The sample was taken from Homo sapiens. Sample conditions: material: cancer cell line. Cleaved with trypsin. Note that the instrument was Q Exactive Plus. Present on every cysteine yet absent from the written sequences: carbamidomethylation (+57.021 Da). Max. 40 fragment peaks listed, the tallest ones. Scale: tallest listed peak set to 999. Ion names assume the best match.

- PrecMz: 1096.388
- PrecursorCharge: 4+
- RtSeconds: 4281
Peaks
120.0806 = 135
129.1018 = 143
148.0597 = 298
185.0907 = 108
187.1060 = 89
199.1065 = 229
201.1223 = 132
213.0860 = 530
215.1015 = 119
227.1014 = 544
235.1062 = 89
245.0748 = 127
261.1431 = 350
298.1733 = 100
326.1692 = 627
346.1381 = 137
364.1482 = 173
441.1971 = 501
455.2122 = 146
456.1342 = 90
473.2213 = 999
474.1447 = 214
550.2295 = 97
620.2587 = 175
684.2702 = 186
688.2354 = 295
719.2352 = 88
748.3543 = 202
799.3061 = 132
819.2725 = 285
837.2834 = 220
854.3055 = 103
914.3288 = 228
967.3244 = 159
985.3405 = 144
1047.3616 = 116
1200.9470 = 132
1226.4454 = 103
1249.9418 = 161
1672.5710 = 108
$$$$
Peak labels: imm. F 120.0806 | y1 148.0597 | b2 235.1062 | y2 261.1431 | internal-DLP 326.1692 | b3-H2O 346.1381 | b3 364.1482 | internal-PEVD 441.1971 | y4-H2O 455.2122 | y4 473.2213 | y5 620.2587 | y6 748.3543 | b7-NH3 837.2834 | b7 854.3055 | b8 985.3405 | b15 1672.5710
Plausible peptides:
1) FSEMMNNMGGDEDVDLPEVDGADDDS[Phospho]QDS[Phospho]DDEKM[Oxidation]PDLE, probability 0.90
Chemical formula: C167H254N42O84P2S4
Intensity explained: 50%
Bonds covered: 10 of 37
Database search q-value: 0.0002
Source protein: Prostaglandin E synthase 3 (PTGES3, Q15185)
Species: Homo sapiens
Precursor neutral mass: 4381.523 Da
Order taken from the database: F1-S2, M4-N7, G9-D15, L16-E32, P35-D36